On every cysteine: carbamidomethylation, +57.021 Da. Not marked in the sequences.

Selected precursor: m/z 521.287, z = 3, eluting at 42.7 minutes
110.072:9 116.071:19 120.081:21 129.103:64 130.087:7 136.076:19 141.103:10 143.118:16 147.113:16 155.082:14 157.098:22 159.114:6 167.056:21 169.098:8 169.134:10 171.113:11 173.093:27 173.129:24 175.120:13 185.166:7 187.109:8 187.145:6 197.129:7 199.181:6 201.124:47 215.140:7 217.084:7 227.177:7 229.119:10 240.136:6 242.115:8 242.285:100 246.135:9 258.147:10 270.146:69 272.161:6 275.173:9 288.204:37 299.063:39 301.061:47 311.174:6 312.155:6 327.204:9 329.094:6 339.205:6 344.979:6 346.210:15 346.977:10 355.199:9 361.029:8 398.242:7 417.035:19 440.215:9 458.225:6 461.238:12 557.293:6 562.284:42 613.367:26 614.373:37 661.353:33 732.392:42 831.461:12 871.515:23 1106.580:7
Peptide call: GVVSLSSTVAVTDAQK (99%)
Mods: none
Intensity explained: 26%
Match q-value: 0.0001
Protein match: BON domain-containing protein (PSPTO_4484, Q87WQ9)
Residues: 78-93
Observed mass: 1560.839 Da
Identified fragments:
110.072 9 n/a
116.071 19 n/a
120.081 21 n/a
129.103 64 a2
130.087 7 y1-NH3
136.076 19 n/a
141.103 10 n/a
143.118 16 n/a
147.113 16 y1
155.082 14 n/a
157.098 22 b2
159.114 6 n/a
167.056 21 n/a
169.098 8 n/a
169.134 10 n/a
171.113 11 n/a
173.093 27 n/a
173.129 24 n/a
175.120 13 n/a
185.166 7 n/a
187.109 8 n/a
187.145 6 n/a
197.129 7 n/a
199.181 6 n/a
201.124 47 n/a
215.140 7 n/a
217.084 7 n/a
227.177 7 n/a
229.119 10 n/a
240.136 6 n/a
242.115 8 n/a
242.285 100 n/a
246.135 9 n/a
258.147 10 y2-NH3
270.146 69 n/a
272.161 6 internal TVA
275.173 9 y2
288.204 37 n/a
299.063 39 n/a
301.061 47 n/a
311.174 6 n/a
312.155 6 n/a
327.204 9 n/a
329.094 6 n/a
339.205 6 n/a
344.979 6 n/a
346.210 15 y3
346.977 10 n/a
355.199 9 n/a
361.029 8 n/a
398.242 7 n/a
417.035 19 n/a
440.215 9 n/a
458.225 6 n/a
461.238 12 y4
557.293 6 n/a
562.284 42 y5
613.367 26 n/a
614.373 37 n/a
661.353 33 y6
732.392 42 y7
831.461 12 y8
871.515 23 n/a
1106.580 7 y11

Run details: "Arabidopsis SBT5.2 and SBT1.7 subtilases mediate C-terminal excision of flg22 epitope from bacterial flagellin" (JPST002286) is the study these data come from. The study sought Arabidopsis apoplastic proteases that cleave bacterial flagellin at the C-terminus of the flg22 epitope. Proteins secreted into submerged culture medium were separated by native two-dimensional electrophoresis, active gel pieces were found with a fluorescence-quenching substrate and identified by in-gel digestion proteomics. Flagellin digests made with medium from wild-type and subtilase mutant plants were compared, and the leaf apoplast proteome was compared with the submerged culture medium proteome. Recorded for this sample: organism: Arabidopsis thaliana; strain: Columbia; material: submerged culture medium; genotype: wild type; medium: B5 liquid medium with 1% sucrose; extract: Lys-C/trypsin digest. The digesting enzyme was trypsin. MS/MS on Q Exactive, fragmentation by HCD.